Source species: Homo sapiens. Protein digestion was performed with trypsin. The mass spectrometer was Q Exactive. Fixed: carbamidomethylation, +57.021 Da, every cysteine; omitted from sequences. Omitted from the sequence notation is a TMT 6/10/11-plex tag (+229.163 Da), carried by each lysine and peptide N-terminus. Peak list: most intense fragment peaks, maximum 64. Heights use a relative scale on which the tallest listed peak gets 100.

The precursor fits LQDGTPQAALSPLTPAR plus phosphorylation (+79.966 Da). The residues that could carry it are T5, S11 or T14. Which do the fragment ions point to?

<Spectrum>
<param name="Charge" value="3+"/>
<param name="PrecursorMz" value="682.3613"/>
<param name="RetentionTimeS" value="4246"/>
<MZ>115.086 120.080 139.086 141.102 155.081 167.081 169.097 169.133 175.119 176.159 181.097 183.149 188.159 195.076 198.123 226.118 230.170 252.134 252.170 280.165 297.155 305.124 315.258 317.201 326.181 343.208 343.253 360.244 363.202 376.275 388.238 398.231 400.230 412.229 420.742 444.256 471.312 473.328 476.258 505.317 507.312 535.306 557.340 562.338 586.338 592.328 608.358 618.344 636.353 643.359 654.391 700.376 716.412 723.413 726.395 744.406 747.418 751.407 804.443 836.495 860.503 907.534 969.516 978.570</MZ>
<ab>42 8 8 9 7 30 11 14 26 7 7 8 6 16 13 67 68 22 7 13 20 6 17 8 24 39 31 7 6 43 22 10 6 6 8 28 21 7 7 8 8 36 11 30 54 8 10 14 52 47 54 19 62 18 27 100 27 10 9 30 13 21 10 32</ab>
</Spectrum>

The modified residue is S11: LQDGTPQAALS[Phospho]PLTPAR. When tested against y4 at 444.256, y5 at 557.340 and y6 at 654.391, the placement at S11 holds and the placement at T14 does not. b5 at 744.406 and b7 at 969.516 can be explained by S11 but not by T5.

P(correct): 0.99
Annotation:
- 141.102: int PA-CO
- 169.097: int PA
- 175.119: y1
- 198.123: int PQ-CO
- 226.118: int PQ
- 230.170: whole tag
- 297.155: int PQA
- 315.258: a1
- 326.181: y3-NH3
- 343.208: y3
- 343.253: b1
- 444.256: y4
- 471.312: b2
- 557.340: y5
- 586.338: b3
- 643.359: b4
- 654.391: y6
- 716.412: a5
- 723.413: y7-H3PO4
- 726.395: b5-H2O
- 744.406: b5
- 836.495: y8-H3PO4
- 907.534: y9-H3PO4
- 969.516: b7
- 978.570: y10-H3PO4